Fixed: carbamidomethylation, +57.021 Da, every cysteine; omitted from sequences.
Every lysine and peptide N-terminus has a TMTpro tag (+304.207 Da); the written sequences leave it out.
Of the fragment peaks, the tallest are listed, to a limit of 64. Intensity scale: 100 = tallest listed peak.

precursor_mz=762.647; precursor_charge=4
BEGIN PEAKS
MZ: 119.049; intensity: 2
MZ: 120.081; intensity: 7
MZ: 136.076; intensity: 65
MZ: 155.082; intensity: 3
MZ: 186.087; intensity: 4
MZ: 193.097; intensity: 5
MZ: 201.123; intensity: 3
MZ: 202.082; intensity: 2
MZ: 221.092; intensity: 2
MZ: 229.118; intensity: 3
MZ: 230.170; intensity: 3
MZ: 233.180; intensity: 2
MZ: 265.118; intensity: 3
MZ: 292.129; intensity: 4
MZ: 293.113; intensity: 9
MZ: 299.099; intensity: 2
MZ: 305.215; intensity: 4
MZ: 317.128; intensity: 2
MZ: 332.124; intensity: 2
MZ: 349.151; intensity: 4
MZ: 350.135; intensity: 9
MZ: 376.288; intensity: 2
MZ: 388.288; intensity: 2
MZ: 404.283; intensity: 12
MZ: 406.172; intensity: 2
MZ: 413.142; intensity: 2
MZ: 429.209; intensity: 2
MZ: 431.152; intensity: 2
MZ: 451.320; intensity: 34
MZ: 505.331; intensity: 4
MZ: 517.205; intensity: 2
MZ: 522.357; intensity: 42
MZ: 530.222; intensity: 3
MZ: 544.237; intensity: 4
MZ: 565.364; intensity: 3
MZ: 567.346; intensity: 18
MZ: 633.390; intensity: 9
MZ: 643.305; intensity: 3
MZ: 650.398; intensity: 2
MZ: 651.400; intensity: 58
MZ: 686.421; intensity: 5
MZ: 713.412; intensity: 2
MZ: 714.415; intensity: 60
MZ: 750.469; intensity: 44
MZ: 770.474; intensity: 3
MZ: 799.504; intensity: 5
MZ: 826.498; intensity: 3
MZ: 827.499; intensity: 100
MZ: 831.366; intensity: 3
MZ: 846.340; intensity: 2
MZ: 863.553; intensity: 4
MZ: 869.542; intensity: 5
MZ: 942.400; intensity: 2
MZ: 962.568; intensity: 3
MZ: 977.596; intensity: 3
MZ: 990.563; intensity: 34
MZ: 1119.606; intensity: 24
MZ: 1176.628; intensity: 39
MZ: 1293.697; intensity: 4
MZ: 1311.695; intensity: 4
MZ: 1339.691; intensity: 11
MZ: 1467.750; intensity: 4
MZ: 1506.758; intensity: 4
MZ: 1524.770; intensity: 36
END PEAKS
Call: VYFIYEGYQGMVDGGSNIVEAK (secure)
PTMs: only the fixed ones; Chemical formula: C127[13C]14H213N27[15N]4O41S; Bond coverage: 17 of 21; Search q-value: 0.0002; Order not fixed by the main ion series: M11-V12, D13-S16
Identified fragments: b4+ at 827.499; immonium Y at 136.076; b3+ at 714.415; y3+ at 651.400; y4+ at 750.469; y2+ at 522.357; b7+ at 1176.628; b10+ at 1524.770; y1+ at 451.320; b5+ at 990.563; b6+ at 1119.606; b2+ at 567.346; b1+ at 404.283; b8+ at 1339.691; int YE at 293.113; y3-H2O+ at 633.390; int YEG at 350.135; immonium F at 120.081; a4+ at 799.504; int GY-CO at 193.097; a3+ at 686.421; y5+ at 863.553; y2-NH3+ at 505.331; tag ion at 305.215; a8+ at 1311.695; b10-H2O+ at 1506.758; b9+ at 1467.750; y10+ at 1293.697; int GYQ at 349.151; int QG at 186.087; int YQ at 292.129; int VE at 229.118; int VE-CO at 201.123; a5+ at 962.568; y6+ at 977.596; int YE-CO at 265.118; int YEG-H2O at 332.124; a1+ at 376.288; int GYQG at 406.172; int QGM at 317.128; int GY at 221.092; int SN at 202.082

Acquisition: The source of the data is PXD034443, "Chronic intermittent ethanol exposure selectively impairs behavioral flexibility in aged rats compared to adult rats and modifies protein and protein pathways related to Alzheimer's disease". This sample is of Rattus norvegicus origin. The sample: material: hippocampus; time: aged (70 weeks old at start); tmt mix: ethanol gavage and water gavage rats; fraction: 6. Digestion was done with trypsin. MS used: Q Exactive HF.